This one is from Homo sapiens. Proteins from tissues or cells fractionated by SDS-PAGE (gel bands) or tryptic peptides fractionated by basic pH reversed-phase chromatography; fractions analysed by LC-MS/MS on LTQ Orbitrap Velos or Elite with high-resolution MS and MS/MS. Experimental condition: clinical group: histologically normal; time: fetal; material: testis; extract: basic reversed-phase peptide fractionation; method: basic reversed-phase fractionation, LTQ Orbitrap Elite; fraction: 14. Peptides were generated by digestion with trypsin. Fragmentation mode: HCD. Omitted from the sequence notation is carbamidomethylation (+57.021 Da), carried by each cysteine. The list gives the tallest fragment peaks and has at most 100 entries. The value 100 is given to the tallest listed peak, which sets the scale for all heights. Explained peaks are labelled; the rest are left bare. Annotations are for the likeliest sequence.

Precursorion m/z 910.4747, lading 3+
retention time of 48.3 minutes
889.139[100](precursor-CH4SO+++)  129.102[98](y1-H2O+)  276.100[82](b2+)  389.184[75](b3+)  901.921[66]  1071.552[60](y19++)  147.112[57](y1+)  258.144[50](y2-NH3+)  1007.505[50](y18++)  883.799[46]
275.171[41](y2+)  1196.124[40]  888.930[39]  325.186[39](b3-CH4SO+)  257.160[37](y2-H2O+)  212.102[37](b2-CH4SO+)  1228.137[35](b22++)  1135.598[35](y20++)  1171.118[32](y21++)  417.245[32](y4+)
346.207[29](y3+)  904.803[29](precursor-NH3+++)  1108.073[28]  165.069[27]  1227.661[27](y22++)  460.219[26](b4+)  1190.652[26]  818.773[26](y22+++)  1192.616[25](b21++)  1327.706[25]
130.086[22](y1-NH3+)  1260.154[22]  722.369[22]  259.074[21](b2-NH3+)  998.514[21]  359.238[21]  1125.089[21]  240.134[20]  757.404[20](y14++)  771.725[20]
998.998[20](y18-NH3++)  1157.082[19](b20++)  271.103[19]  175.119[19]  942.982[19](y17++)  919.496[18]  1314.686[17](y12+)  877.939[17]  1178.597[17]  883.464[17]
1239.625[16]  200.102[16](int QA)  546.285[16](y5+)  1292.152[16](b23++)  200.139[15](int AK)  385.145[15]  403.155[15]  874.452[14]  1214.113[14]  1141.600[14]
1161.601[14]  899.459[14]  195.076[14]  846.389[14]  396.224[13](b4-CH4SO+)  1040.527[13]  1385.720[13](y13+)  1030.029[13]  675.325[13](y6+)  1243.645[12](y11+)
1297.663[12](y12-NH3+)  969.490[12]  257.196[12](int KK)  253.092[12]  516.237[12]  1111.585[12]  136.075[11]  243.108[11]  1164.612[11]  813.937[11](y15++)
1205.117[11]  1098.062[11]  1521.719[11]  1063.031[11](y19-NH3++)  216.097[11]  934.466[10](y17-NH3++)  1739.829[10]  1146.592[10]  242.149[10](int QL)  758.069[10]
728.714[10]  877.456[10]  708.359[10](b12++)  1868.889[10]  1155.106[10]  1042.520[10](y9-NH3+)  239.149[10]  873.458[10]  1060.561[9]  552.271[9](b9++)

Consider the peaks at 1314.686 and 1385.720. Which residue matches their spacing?
The residue matching the gap of 71.034 is alanine (A), residue mass 71.037.

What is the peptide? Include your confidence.
  M[Oxidation]QLAKKEEELQAALARVEEEAAQK	99%